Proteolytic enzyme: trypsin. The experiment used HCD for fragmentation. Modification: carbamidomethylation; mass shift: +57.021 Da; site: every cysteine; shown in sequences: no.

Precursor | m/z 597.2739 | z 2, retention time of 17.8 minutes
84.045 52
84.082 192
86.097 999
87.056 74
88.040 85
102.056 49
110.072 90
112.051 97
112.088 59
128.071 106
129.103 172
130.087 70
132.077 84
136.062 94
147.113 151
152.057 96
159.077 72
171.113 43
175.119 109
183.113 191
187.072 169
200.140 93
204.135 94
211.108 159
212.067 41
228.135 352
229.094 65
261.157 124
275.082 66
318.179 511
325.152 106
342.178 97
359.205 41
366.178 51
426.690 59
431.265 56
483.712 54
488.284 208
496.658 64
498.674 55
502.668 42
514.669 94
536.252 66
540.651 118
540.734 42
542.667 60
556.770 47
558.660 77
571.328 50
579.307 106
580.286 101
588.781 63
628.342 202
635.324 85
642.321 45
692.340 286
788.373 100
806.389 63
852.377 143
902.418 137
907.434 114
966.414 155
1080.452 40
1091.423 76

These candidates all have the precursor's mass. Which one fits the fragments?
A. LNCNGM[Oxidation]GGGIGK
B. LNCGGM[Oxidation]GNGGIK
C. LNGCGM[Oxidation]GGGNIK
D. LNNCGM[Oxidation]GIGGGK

Answer: D

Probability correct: 0.99
What each peak is: 147.113 y1, 204.135 y2, 261.157 y3, 318.179 y4, 431.265 y5, 488.284 y6, 635.324 y7, 692.340 y8, 852.377 y9, 426.690 y9^2, 966.414 y10, 483.712 y10^2, 1080.452 y11, 540.734 y11^2, 228.135 b2, 342.178 b3, 129.103 y1-H2O, 130.087 y1-NH3, 628.342 y8-CH4SO, 788.373 y9-CH4SO, 902.418 y10-CH4SO, 211.108 b2-NH3, 325.152 b3-NH3, 200.140 a2, 171.113 internal-GI, 229.094 internal-NN, 275.082 internal-NC, 84.082 K-NH3 immonium, 86.097 L/I immonium, 87.056 N immonium